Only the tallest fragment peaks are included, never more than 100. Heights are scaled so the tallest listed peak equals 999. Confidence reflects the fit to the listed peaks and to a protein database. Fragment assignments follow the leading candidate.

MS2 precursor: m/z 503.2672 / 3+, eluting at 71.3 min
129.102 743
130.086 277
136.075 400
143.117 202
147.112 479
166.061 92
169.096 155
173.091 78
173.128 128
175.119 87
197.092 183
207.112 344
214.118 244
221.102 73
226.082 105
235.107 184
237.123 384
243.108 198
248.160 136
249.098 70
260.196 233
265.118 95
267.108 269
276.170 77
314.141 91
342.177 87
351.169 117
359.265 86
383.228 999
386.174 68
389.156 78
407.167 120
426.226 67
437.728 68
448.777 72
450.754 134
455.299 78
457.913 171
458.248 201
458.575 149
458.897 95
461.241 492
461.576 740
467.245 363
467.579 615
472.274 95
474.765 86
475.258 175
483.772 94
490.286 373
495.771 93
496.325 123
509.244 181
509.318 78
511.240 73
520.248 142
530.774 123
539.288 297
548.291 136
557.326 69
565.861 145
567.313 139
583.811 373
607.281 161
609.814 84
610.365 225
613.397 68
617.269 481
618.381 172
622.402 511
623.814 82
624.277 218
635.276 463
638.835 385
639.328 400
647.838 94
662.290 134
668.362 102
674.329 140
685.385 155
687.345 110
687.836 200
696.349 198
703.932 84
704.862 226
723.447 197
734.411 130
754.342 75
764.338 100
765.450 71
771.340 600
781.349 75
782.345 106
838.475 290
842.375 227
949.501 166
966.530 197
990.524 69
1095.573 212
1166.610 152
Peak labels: y1+ = 147.11; y2+ = 260.20; y3+ = 359.27; y4+ = 496.33; y5+ = 610.37; y6+ = 723.45; y7+ = 838.48; y8+ = 966.53; y8++ = 483.77; y9+ = 1095.57; y9++ = 548.29; y10+ = 1166.61; y10++ = 583.81; y11++ = 647.84; y12++ = 704.86; b2+ = 214.12; b3+ = 342.18; y1-H2O+ = 129.10; y1-NH3+ = 130.09; y8-NH3+ = 949.50; y8-H2O++ = 474.77; y8-NH3++ = 475.26; y9-H2O++ = 539.29; y11-H2O++ = 638.84; y11-NH3++ = 639.33; y12-NH3++ = 696.35; b2-NH3+ = 197.09
Best hit: VNQAEQDLNHVLK [99%]
Mods: none
Formula: C64H106N20O22
Cleavages seen: 12 of 12
Species: Enterocloster hominis
Precursor neutral mass: 1506.780 Da

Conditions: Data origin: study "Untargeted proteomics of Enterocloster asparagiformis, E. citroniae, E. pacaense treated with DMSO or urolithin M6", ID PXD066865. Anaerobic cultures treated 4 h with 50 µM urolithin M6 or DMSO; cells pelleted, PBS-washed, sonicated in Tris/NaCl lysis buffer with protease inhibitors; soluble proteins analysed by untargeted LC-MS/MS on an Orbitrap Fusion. For digestion, trypsin was used. Data acquired on Orbitrap Fusion.